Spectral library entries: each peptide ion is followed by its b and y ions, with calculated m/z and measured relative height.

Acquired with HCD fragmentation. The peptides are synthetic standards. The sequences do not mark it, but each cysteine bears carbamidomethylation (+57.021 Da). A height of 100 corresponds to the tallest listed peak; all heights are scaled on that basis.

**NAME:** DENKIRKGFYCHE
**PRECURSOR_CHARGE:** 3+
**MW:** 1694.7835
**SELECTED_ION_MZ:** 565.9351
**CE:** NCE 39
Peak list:
[148.060:71] <y1>
[245.077:51] <b2>
[285.119:100] <y2>
[359.120:7] <b3>
[442.751:7] <b7^2+>
[445.150:22] <y3>
[548.753:16] <y8^2+>
[605.295:36] <y9^2+>
[608.213:11] <y4>
[626.328:10] <b10^2+>
[669.343:31] <y10^2+>
[706.343:13] <b11^2+>
[726.364:29] <y11^2+>
[940.398:7] <y7>
[1209.583:6] <y9>
//

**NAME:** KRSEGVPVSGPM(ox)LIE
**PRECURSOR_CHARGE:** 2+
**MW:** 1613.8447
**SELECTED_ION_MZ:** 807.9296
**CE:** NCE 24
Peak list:
[148.060:2] <y1>
[261.145:4] <y2>
[501.278:3] <b4>
[547.801:2] <b11^2+>
[618.317:6] <y5>
[621.319:26] <b12^2+>
[657.368:56] <b6>
[675.338:6] <y6>
[677.861:62] <b13^2+>
[734.403:100] <b14^2+>
[743.882:2] <y14^2+>
[754.421:2] <b7>
[762.370:6] <y7>
[853.489:16] <b8>
[940.521:7] <b9>
[958.491:32] <y9>
[997.543:8] <b10>
//

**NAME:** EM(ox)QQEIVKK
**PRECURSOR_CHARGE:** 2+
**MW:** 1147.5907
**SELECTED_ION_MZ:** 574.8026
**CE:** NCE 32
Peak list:
[147.113:100] <y1>
[275.208:88] <y2>
[277.085:18] <b2>
[374.276:38] <y3>
[405.144:6] <b3>
[487.360:21] <y4>
[616.403:21] <y5>
[744.461:28] <y6>
[872.520:19] <y7>
//

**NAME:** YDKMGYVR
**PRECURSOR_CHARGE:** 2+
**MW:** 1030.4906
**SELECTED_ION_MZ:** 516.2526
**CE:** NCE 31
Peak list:
[175.119:15] <y1>
[274.187:3] <y2>
[279.098:10] <b2>
[377.207:54] <y6^2+>
[407.193:6] <b3>
[434.721:29] <y7^2+>
[437.251:6] <y3>
[494.272:77] <y4>
[538.233:13] <b4>
[595.254:2] <b5>
[625.313:100] <y5>
[753.408:36] <y6>
[758.318:1] <b6>
[857.386:2] <b7>
[868.435:23] <y7>
//

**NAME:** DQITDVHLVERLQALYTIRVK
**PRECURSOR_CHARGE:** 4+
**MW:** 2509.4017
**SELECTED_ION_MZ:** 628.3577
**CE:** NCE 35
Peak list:
[147.113:23] <y1>
[244.093:100] <b2>
[246.181:2] <y2>
[308.711:2] <y5^2+>
[357.177:5] <b3>
[390.242:6] <y6^2+>
[402.282:2] <y3>
[405.193:3] <b7^2+>
[446.784:2] <y7^2+>
[497.300:1] <y12^3+>
[515.366:3] <y4>
[530.323:1] <y13^3+>
[613.704:49] <y15^3+>
[616.414:14] <y5>
[632.339:3] <b16^3+>
[646.726:30] <y16^3+>
[680.925:5] <y11^2+>
[685.069:15] <y17^3+>
[718.751:82] <y18^3+>
[745.446:14] <y12^2+>
[756.446:70] <y19^3+>
[774.412:2] <b13^2+>
[779.477:14] <y6>
[794.980:43] <y13^2+>
[809.931:2] <b14^2+>
[851.522:56] <y14^2+>
[892.561:4] <y7>
[920.052:28] <y15^2+>
[963.599:3] <y8>
[969.586:3] <y16^2+>
[1027.099:7] <y17^2+>
[1077.623:3] <y18^2+>
//

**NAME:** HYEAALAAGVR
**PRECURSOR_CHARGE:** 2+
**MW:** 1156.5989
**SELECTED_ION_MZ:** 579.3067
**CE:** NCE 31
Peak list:
[175.119:23] <y1>
[301.130:57] <b2>
[402.246:3] <y4>
[430.172:7] <b3>
[473.283:11] <y5>
[501.209:6] <b4>
[572.246:3] <b5>
[586.367:12] <y6>
[657.404:14] <y7>
[728.441:36] <y8>
[857.484:100] <y9>
[884.426:2] <b9>
[983.495:6] <b10>
[1020.547:85] <y10>
//

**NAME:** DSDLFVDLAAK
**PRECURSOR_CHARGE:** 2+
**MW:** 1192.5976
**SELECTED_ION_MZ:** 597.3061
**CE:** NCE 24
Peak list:
[147.113:3] <y1>
[203.066:14] <b2>
[218.150:5] <y2>
[289.187:6] <y3>
[318.093:71] <b3>
[382.221:2] <y7^2+>
[402.271:5] <y4>
[431.177:26] <b4>
[438.763:2] <y8^2+>
[496.277:1] <y9^2+>
[517.298:18] <y5>
[578.246:12] <b5>
[616.366:57] <y6>
[677.314:3] <b6>
[763.435:100] <y7>
[792.341:1] <b7>
[876.519:22] <y8>
[905.425:1] <b8>
[976.462:1] <b9>
[991.546:19] <y9>
//

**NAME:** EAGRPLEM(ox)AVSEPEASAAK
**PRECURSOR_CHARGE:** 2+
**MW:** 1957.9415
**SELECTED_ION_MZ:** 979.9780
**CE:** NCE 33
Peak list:
[147.113:31] <y1>
[218.150:57] <y2>
[289.187:32] <y3>
[376.219:48] <y4>
[414.210:26] <b4>
[447.256:39] <y5>
[486.234:7] <b9^2+>
[535.769:5] <b10^2+>
[624.346:4] <b6>
[643.806:4] <b12^2+>
[673.352:100] <y7>
[753.389:22] <b7>
[792.372:6] <b15^2+>
[802.394:6] <y8>
[871.407:5] <b17^2+>
[879.938:5] <y17^2+>
[889.426:32] <y9>
[906.925:4] <b18^2+>
[915.457:7] <y18^2+>
[971.461:73] <b9>
[988.495:11] <y10>
[1059.532:5] <y11>
[1070.530:39] <b10>
[1157.562:16] <b11>
[1286.604:92] <b12>
[1448.694:7] <y14>
[1512.700:12] <b14>
[1545.746:4] <y15>
[1670.769:4] <b16>
//

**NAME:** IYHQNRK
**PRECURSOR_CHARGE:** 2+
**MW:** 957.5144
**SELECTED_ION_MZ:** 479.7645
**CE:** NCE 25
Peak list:
[147.113:5] <y1>
[277.155:6] <b2>
[341.691:100] <y5^2+>
[406.712:7] <b6^2+>
[414.214:18] <b3>
[417.257:7] <y3>
[423.222:46] <y6^2+>
[542.272:3] <b4>
[545.315:25] <y4>
[682.374:38] <y5>
[812.416:1] <b6>
[845.438:5] <y6>
//

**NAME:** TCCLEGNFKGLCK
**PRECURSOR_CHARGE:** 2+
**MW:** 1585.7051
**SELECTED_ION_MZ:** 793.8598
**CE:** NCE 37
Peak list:
[147.113:32] <y1>
[262.086:100] <b2>
[307.143:96] <y2>
[422.116:47] <b3>
[477.249:98] <y4>
[605.344:47] <y5>
[752.412:21] <y6>
[866.455:18] <y7>
[923.477:59] <y8>
[1052.519:49] <y9>
[1165.603:22] <y10>
[1325.634:12] <y11>
//

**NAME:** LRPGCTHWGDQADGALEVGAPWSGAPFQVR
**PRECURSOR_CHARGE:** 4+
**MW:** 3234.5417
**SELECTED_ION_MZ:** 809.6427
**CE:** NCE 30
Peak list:
[175.119:28] <y1>
[270.192:11] <b2>
[323.687:10] <y5^2+>
[572.799:39] <y10^2+>
[646.367:69] <y5>
[654.799:11] <b11^2+>
[655.307:18] <b18^3+>
[685.345:8] <b6>
[690.317:10] <b12^2+>
[717.404:8] <y6>
[747.831:26] <b13^2+>
[774.426:62] <y7>
[776.341:43] <b14^2+>
[811.860:100] <b15^2+>
[822.404:19] <b7>
[861.458:86] <y8>
[868.402:51] <b16^2+>
[932.923:76] <b17^2+>
[945.442:10] <b27^3+>
[982.458:22] <b18^2+>
[989.459:8] <y28^3+>
[1008.483:17] <b8>
[1010.968:36] <b19^2+>
[1046.487:24] <b20^2+>
[1047.537:44] <y9>
[1144.590:77] <y10>
[1272.648:11] <y12>
//

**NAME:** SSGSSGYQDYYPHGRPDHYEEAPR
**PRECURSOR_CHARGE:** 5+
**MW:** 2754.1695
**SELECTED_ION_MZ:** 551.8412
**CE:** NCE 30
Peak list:
[175.071:15] <b2>
[175.119:17] <y1>
[232.093:5] <b3>
[343.209:7] <y3>
[382.682:4] <y6^2+>
[451.212:6] <y7^2+>
[463.178:15] <b6>
[472.251:10] <y4>
[488.564:29] <y12^3+>
[520.915:88] <y13^3+>
[575.269:32] <y14^3+>
[601.294:12] <y5>
[626.242:5] <b7>
[629.624:12] <y15^3+>
[663.813:31] <y11^2+>
[667.966:47] <y16^3+>
[710.652:18] <y17^3+>
[732.342:17] <y12^2+>
[764.357:10] <y6>
[765.007:6] <y18^3+>
[780.869:100] <y13^2+>
[784.014:5] <y19^3+>
[862.400:15] <y14^2+>
[901.416:18] <y7>
[943.932:6] <y15^2+>
//